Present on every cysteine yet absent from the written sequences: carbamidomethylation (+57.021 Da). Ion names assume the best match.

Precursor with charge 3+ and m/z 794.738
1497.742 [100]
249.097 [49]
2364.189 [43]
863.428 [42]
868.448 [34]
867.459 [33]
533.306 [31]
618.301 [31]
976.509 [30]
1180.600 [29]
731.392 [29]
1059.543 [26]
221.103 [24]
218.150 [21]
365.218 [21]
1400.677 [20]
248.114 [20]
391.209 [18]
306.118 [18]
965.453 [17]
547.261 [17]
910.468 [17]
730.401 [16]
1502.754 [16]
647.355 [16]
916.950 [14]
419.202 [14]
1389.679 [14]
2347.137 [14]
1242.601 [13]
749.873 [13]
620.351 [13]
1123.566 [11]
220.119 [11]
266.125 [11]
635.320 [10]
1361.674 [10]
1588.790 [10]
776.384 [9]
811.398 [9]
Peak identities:
mz,ion
218.150,y2 +AK
365.218,y3 +F
533.306,y5 +PA
647.355,y6 +N
776.384,y7 +E
863.428,y8 +S
976.509,y9 +L
1123.566,y10 +F
1180.600,y11 +G
1400.677,y13 +GY
1497.742,y14 +P
266.125,b2 +QH
635.320,b6
868.448,b16^2
248.114,b2-18
249.097,b2-17
306.118,b3-17
419.202,b4-17
547.261,b5-17
618.301,b6-17
730.401,b7-18
731.392,b7-17
867.459,b8-18
1242.601,b12-17
1389.679,b13-17
1502.754,b14-17
1588.790,b15-18
916.950,b17-17^2
965.453,b18-17^2
Candidate sequences:
1) QHGIQALHPGYGFLSENPAFAK (0.99)
Modifications: none | Calculated mass: 2381.1917 Da | Share of listed intensity explained: 78% | Source protein: Uncharacterized protein (SMACR_01282, A0A8S8ZXI4) | Location: 120-141

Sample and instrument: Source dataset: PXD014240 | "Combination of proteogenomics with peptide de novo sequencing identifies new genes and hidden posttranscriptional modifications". Origin (species): Sordaria macrospora. The proteins underwent trypsin digestion.